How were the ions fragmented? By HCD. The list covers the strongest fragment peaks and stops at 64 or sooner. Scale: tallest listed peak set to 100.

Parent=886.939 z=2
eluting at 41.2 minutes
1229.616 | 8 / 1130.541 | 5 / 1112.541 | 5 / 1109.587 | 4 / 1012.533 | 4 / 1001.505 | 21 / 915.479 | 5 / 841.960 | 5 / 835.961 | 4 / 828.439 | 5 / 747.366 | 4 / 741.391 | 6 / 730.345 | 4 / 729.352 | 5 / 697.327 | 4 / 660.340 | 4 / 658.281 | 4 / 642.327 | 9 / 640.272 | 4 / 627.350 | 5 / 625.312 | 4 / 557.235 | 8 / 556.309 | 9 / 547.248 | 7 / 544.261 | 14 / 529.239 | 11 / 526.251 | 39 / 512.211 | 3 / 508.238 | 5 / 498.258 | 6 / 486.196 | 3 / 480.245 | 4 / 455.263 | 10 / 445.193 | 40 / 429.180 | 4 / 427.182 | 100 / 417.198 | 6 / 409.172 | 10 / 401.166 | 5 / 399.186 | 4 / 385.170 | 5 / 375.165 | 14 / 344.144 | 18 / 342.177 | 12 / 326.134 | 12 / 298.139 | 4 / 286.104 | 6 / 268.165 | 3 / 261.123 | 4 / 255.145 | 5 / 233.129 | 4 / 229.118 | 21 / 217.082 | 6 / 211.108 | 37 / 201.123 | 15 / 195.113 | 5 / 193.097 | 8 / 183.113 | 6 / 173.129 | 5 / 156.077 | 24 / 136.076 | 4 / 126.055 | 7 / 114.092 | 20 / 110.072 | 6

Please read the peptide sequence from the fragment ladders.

The 2+ precursor at m/z 886.939 corresponds to a neutral mass of 1771.863 Da.

y ions: C-terminus first, starting mass water plus a proton (19.018):
y1 156.077: +137.059 = H
y2 255.145: +99.068 = V
y3 342.177: +87.032 = S
y4 455.263: +113.086 = L/I
y5 556.309: +101.046 = T
y6 627.350: +71.041 = A
y7 741.391: +114.041 = N
y9 1001.505: +260.114 = possibly L/I + M(+15.99), or P + Y
y10 1130.541: +129.036 = E
y11 1229.616: +99.075 = V
From the final y ion to the whole peptide (MH+): 543.25 = an unread stretch

Reading the b ions from the N-terminus, with a proton (1.007) as the start:
b2 229.118: +228.111 = possibly D + L/I, or E + V, or M + P
b3 344.144: +115.026 = D
b4 445.193: +101.049 = T
b5 544.261: +99.068 = V

These singly charged ions give only part of the sequence: <228.111>DTVVE<260.114>NATLSVH. I and L are not distinguished.

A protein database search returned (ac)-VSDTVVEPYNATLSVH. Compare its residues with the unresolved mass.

(ac)-VS accounts for the 228.111 gap (calc. 228.111).
PY accounts for the 260.114 gap (calc. 260.116).
Total: 1771.863 Da calculated, 1771.863 Da from the precursor.

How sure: confident, 99%
Marked peaks: 156.077 = y1, 255.145 = y2, 342.177 = y3, 455.263 = y4, 556.309 = y5, 627.350 = y6, 741.391 = y7, 1001.505 = y9, 1130.541 = y10, 1229.616 = y11, 229.118 = b2, 344.144 = b3, 445.193 = b4, 544.261 = b5, 1112.541 = y10-H2O, 211.108 = b2-H2O, 326.134 = b3-H2O, 427.182 = b4-H2O, 526.251 = b5-H2O, 114.092 = a1, 201.123 = a2, 417.198 = a4, 217.082 = internal DT, 233.129 = internal PY-CO, 261.123 = internal PY, 375.165 = internal PYN, 547.248 = internal PYNAT, 660.340 = internal PYNATL, 110.072 = imm. H, 136.076 = imm. Y